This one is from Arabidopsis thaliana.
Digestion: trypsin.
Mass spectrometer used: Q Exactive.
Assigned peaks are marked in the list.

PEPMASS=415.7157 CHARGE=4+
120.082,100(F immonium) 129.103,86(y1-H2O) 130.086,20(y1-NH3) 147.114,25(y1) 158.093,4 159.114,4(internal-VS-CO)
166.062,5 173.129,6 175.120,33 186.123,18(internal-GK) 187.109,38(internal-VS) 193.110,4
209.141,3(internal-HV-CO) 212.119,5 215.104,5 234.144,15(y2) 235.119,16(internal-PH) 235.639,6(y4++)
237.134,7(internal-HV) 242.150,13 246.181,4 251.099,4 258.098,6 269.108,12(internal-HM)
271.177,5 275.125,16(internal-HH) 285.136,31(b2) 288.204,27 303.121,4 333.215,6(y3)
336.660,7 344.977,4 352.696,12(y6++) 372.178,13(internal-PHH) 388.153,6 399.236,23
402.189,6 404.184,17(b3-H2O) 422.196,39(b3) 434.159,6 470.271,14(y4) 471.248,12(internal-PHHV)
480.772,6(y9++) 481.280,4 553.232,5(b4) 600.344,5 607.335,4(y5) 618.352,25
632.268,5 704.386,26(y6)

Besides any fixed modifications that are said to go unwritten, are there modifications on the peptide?
No modifications to list.

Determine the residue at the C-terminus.
The residue is lysine (K).

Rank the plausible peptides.
1) FHHMFAGKPHHVSK, firm

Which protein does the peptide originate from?
MLP-like protein 28 (MLP28, Q9SSK9), residues 39 to 52; number of other genes with the same peptide: 7.

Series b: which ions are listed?
b2, b3 and b4.

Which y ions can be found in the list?
y1, y2, y3, y4, y5, y6 and y9.

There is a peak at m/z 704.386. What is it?
mz=704.386; ion=y6; description=the last 6 residues (PHHVSK), charge 1+